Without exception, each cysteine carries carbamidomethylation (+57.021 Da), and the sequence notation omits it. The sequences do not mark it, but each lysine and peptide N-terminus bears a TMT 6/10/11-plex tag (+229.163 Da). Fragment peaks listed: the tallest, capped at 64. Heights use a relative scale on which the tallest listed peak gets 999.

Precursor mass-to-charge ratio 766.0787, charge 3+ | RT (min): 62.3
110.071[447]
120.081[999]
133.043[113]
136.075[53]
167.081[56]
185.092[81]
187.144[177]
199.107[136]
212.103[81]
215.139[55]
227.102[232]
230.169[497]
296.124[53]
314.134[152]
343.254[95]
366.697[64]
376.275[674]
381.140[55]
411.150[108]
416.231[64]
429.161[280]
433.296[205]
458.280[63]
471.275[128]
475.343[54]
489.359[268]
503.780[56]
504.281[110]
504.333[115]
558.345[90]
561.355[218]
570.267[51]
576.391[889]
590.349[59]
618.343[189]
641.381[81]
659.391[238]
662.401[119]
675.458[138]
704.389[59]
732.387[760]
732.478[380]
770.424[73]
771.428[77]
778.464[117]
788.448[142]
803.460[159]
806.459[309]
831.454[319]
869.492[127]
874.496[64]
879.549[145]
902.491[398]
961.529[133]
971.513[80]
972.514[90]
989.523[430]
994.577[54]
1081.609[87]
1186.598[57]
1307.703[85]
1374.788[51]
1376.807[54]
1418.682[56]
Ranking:
#1 GPSFNVASPESDFGVSLK, probability 0.99
Theoretical neutral mass: 2295.2153 Da | Precursor mass error: -0.4 ppm | From protein: AHNAK nucleoprotein (Ahnak, E9Q616) | Position in protein: 5318-5335 | Observed mass: 2295.214 Da
Peak annotations: 120.08 is immonium F | 167.08 is int. PS-18 | 185.09 is int. PS | 199.11 is int. PE-28 | 227.10 is int. PE | 230.17 is tag ion | 296.12 is int. SPE-18 | 314.13 is int. SPE | 376.28 is y1 | 429.16 is int. PESD | 471.28 is b3 | 489.36 is y2 | 576.39 is y3 | 590.35 is a4 | 618.34 is b4 | 675.46 is y4 | 704.39 is a5 | 732.39 is b5 | 732.48 is y5 | 803.46 is a6 | 831.45 is b6 | 874.50 is a7 | 879.55 is y6 | 902.49 is b7 | 961.53 is a8 | 971.51 is b8-18 | 972.51 is b8-18 isotope | 989.52 is b8 | 994.58 is y7 | 1081.61 is y8 | 1307.70 is y10

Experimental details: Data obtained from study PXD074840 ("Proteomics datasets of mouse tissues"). The sample derives from Mus musculus. Digested with trypsin. MS/MS on Orbitrap Exploris 240, fragmentation by HCD.